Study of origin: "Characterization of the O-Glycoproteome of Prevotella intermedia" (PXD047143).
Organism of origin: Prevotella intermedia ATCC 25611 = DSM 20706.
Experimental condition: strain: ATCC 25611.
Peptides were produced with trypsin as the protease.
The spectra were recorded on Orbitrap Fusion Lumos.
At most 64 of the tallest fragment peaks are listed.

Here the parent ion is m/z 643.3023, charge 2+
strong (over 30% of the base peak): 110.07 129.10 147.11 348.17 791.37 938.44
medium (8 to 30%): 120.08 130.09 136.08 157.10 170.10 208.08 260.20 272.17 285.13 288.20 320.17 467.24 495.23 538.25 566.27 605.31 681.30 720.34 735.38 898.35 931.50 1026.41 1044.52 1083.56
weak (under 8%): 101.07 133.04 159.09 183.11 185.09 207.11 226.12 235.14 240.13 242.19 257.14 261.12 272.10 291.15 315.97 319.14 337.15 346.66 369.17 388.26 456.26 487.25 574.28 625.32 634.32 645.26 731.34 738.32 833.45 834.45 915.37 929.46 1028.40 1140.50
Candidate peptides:
1) (pyro)-EVHFADGC(cam)QLK	moderate, 75%
Interpreted peaks: 101.07 (immonium Q) | 110.07 (immonium H) | 120.08 (immonium F) | 129.10 (y1-H2O) | 130.09 (y1-NH3) | 133.04 (immonium C(cam)) | 147.11 (y1) | 183.11 (a2) | 242.19 (y2-H2O) | 257.14 (internal-HF-CO) | 260.20 (y2) | 285.13 (internal-HF) | 320.17 (a3) | 348.17 (b3) | 388.26 (y3) | 467.24 (a4) | 495.23 (b4) | 538.25 (y9^2) | 566.27 (b5) | 605.31 (y5) | 681.30 (b6) | 720.34 (y6) | 738.32 (b7) | 791.37 (y7) | 898.35 (b8) | 938.44 (y8) | 1026.41 (b9)